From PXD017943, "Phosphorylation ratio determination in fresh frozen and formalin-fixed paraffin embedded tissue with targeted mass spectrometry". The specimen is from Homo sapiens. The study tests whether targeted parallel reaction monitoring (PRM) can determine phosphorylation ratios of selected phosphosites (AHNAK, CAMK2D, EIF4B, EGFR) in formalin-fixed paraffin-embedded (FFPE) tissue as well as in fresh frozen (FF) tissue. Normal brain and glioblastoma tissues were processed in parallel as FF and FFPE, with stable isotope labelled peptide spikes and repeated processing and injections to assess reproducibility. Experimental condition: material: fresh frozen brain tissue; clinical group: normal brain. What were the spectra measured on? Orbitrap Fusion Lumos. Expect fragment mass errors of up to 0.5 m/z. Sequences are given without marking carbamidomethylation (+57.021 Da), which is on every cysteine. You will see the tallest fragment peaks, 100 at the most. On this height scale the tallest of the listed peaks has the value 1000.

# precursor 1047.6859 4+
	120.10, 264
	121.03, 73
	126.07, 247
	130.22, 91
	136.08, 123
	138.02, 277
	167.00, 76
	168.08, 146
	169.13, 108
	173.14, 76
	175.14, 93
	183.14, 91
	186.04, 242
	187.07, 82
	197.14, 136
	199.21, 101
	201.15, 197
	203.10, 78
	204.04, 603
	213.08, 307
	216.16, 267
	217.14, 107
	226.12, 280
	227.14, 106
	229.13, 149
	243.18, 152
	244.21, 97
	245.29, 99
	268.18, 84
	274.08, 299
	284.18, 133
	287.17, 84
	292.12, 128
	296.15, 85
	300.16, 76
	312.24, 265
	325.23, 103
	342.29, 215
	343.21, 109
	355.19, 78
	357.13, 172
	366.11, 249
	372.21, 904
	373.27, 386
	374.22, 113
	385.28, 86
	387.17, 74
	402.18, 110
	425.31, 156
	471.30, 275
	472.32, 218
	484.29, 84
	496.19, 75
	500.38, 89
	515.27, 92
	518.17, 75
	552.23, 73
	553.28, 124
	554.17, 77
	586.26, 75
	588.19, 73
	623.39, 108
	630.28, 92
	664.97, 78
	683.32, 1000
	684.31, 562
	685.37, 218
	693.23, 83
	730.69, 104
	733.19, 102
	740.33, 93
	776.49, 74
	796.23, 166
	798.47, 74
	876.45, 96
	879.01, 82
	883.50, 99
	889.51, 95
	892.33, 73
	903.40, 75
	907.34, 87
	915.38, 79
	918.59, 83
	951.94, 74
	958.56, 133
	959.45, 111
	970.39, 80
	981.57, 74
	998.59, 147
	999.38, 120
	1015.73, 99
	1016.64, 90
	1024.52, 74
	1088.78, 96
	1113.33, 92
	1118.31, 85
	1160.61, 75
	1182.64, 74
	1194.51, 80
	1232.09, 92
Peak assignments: -
Proposed peptide: none found
Neutral mass: 4186.714 Da